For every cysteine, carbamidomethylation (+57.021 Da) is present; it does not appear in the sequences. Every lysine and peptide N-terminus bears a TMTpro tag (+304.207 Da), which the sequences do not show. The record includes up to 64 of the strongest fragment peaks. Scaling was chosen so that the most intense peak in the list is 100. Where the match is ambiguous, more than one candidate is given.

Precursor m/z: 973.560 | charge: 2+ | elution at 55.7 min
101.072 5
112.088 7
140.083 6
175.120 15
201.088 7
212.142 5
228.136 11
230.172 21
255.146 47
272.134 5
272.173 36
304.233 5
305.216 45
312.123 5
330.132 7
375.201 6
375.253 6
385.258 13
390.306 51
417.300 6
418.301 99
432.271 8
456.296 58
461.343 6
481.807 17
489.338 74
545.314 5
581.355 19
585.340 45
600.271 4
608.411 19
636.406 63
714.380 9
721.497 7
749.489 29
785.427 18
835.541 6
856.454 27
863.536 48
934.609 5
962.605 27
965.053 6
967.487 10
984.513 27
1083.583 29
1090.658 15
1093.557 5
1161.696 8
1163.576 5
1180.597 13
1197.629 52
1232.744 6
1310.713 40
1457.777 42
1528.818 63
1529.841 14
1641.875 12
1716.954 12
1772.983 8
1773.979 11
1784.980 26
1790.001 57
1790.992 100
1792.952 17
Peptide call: LAFLNVQAAEEALPR, almost certain, 99%
PTMs: only the fixed ones; Calculated monoisotopic mass: 1945.0958 Da; Explained intensity: 74%; Source protein: Glycerol-3-phosphate dehydrogenase, mitochondrial (Gpd2, Q64521); Location: 558-572; Organism: Mus musculus; Neutral mass: 1945.105 Da; Order taken from the database: none
Peak annotations:
101.072 5 imm. Q
112.088 7 imm. R-NH3
140.083 6 ?
175.120 15 y1
201.088 7 internal AE
212.142 5 ?
228.136 11 internal LN
230.172 21 ?
255.146 47 y2-NH3
272.134 5 ?
272.173 36 y2
304.233 5 ?
305.216 45 cleaved tag
312.123 5 internal AEE-H2O
330.132 7 internal AEE
375.201 6 ?
375.253 6 ?
385.258 13 y3
390.306 51 a1
417.300 6 ?
418.301 99 b1
432.271 8 ?
456.296 58 y4
461.343 6 a2
481.807 17 ?
489.338 74 b2
545.314 5 ?
581.355 19 ?
585.340 45 y5
600.271 4 ?
608.411 19 a3
636.406 63 b3
714.380 9 y6
721.497 7 a4
749.489 29 b4
785.427 18 y7
835.541 6 a5
856.454 27 y8
863.536 48 b5
934.609 5 a6
962.605 27 b6
965.053 6 prec-NH3++
967.487 10 y9-NH3
984.513 27 y9
1083.583 29 y10
1090.658 15 b7
1093.557 5 ?
1161.696 8 b8
1163.576 5 ?
1180.597 13 y11-NH3
1197.629 52 y11
1232.744 6 b9
1310.713 40 y12
1457.777 42 y13
1528.818 63 y14
1529.841 14 ?
1641.875 12 ?
1716.954 12 ?
1772.983 8 ?
1773.979 11 ?
1784.980 26 ?
1790.001 57 ?
1790.992 100 ?
1792.952 17 ?

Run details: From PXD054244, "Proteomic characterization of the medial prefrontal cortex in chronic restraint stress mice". Sampled organism(s): Mus musculus. The proteins underwent trypsin digestion. MS instrument: Orbitrap Fusion Lumos.